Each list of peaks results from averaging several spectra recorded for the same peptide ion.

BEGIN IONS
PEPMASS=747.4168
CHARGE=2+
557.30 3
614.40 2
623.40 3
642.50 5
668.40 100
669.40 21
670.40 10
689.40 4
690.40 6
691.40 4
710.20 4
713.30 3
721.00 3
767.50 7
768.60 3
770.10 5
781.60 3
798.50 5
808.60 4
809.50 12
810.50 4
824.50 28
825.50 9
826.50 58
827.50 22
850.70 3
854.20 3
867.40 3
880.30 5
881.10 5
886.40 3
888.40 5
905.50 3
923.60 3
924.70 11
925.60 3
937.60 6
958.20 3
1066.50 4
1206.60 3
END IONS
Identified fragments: 668.40 y5; 767.50 y6; 824.50 y7; 937.60 y8; 557.30 b4; 670.40 b5; 826.50 b7; 923.60 b8; 1206.60 b10; 809.50 b7-NH3; 905.50 b8-H2O; 798.50 a7; 669.40 y5 M+1; 768.60 y6 M+1; 810.50 b7-NH3 M+1; 825.50 y7 M+1; 827.50 b7 M+1
Likeliest peptide: IWQELGVPPWLR
Certainty: confident
Modified residues: none
Formula: C73H108N18O16
Protein: tRNA(Ile)-lysidine synthase (tilS, P52097)
Protein positions: 380-391

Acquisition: Species of origin: Escherichia coli. Dissociation method: CID. Low-resolution MS/MS; allow 0.5 m/z on fragment masses.